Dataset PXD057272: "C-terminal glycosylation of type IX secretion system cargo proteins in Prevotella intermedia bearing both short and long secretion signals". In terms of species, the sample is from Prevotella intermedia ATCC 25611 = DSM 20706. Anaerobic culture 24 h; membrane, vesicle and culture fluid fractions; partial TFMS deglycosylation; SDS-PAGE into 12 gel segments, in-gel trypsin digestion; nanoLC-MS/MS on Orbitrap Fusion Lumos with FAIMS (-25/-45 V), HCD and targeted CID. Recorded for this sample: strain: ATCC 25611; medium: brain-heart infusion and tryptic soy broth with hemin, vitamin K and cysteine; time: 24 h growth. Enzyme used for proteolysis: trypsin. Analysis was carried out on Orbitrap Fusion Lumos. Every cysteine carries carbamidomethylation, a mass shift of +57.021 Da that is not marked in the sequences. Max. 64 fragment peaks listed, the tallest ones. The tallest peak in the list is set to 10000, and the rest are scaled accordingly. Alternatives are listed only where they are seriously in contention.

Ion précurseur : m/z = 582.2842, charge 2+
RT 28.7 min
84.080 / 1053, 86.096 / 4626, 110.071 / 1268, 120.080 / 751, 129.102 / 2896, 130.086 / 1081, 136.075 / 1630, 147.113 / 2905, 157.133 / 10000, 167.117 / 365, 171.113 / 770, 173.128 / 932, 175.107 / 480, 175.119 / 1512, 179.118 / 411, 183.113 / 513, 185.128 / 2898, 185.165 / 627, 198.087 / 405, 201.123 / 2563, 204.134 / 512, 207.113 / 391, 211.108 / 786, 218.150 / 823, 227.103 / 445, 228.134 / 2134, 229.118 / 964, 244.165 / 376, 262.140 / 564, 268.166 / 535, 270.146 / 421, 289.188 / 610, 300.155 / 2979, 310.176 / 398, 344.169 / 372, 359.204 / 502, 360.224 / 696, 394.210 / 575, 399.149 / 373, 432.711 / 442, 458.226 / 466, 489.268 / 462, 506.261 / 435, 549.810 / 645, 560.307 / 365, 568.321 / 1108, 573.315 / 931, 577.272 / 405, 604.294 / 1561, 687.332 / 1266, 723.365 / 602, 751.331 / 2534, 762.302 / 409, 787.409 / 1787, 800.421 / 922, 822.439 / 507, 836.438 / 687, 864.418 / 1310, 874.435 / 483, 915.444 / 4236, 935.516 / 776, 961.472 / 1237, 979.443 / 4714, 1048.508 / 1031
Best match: AIDLM[+15.9949]DEAAAK (0.99)
Modified residues: oxidation on M5
Precursor error: -0.1 ppm
Share of listed intensity explained: 64%
Taxon: Prevotella intermedia
Order taken from the database: A1-I2
Fragment assignments:
- a2, 157.133
- y9, 979.443
- imm(L/I), 86.096
- y9-CH4SO, 915.444
- b3, 300.155
- y1, 147.113
- b2, 185.128
- y1-H2O, 129.102
- y2-NH3, 201.123
- y7, 751.331
- y6, 604.294
- y8, 864.418
- y7-CH4SO, 687.332
- y1-NH3, 130.086
- imm(K-NH3), 84.080
- internal ID, 229.118
- y8-CH4SO, 800.421
- y2, 218.150
- y4, 360.224
- y3, 289.188
- y5, 489.268
- y8²⁺, 432.711
- b2-H2O, 167.117